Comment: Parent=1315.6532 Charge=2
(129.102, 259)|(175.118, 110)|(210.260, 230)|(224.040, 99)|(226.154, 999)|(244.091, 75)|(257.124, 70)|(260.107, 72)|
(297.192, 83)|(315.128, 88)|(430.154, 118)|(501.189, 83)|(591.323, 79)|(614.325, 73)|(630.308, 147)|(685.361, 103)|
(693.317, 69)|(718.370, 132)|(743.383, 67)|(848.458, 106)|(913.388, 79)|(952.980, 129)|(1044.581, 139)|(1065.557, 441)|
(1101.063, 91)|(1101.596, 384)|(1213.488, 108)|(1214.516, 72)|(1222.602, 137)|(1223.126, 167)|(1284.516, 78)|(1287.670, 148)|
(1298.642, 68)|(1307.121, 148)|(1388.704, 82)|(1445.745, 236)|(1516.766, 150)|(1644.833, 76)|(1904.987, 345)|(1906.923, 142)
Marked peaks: 226.154 is int PK | 1065.557 is y20^2 | 1101.596 is y11 | 1904.987 is y18 | 1445.745 is y14 | 1516.766 is y15 | 1307.121 is precursor-17^2 | 1287.670 is y12 | 1044.581 is y10 | 1222.602 is y23^2 | 952.980 is y18^2 | 430.154 is b4 | 175.118 is y1 | 848.458 is y8 | 685.361 is int PKPYQA | 1101.063 is y21^2 | 315.128 is int NEA | 297.192 is int APK | 501.189 is b5 | 1388.704 is y13 | 591.323 is y5 | 1644.833 is y16 | 244.091 is int NE | 614.325 is int PKPYQ | 257.124 is int QAG
Ranked matches: {"ADNEAPKPYQAGTWGPVASVAMITR": 0.99}
Molecular formula: C116H180N32O36S; Observed mass: 2629.292 Da

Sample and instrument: Digested with trypsin. What were the spectra measured on? Q Exactive HF.